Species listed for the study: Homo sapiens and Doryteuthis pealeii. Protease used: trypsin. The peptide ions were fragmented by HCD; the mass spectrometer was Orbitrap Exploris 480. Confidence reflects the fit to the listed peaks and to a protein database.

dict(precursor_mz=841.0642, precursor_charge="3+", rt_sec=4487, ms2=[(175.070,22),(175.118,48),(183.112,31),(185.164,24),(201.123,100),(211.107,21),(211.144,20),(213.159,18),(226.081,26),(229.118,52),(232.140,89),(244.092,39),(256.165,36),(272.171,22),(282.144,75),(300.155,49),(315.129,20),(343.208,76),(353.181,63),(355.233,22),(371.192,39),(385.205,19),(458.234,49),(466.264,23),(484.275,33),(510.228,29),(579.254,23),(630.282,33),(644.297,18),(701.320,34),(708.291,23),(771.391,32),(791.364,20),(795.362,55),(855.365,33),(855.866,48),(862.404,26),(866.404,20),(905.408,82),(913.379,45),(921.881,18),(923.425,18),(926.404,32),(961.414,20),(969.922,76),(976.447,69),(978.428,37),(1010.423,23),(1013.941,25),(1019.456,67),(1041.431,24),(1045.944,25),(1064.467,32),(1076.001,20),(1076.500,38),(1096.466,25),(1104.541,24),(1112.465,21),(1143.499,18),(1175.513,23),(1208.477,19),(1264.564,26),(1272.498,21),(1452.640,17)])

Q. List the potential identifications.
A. EVAALVIDNGSGMC[Carbamidomethyl]KAGFAGDDAPR
Assignment confidence: 99%
Alternatives: none found

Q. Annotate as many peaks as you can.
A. 175.12 y(1) +R, 272.17 y(2) +P, 343.21 y(3) +A, 458.23 y(4) +D, 630.28 y(6) +GD, 701.32 y(7) +A, 905.41 y(9) +GF, 976.45 y(10) +A, 1104.54 y(11) +K, 1264.56 y(12) +C[Carbamidomethyl], 1452.64 y(14) +GM, 855.87 y(17)(2+) +NGS, 913.38 y(18)(2+) +D, 969.92 y(19)(2+) +I, 1019.46 y(20)(2+) +V, 1076.00 y(21)(2+) +L, 229.12 b(2) +EV, 300.16 b(3) +A, 371.19 b(4) +A, 484.28 b(5) +L, 961.41 y(19)-17(2+), 211.11 b(2)-18, 282.14 b(3)-18, 353.18 b(4)-18, 466.26 b(5)-18, 201.12 a(2), 185.16 internal-LV-28, 213.16 internal-LV, 244.09 internal-AGD, 256.17 internal-AAL, 355.23 internal-VAAL, 1076.50 y(21)(2+) iso1

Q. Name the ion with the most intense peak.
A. That peak, m/z 201.123, is a(2): the first 2 residues (EV), charge 1+, minus CO.

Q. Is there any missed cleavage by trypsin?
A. Missed after K15; count 1.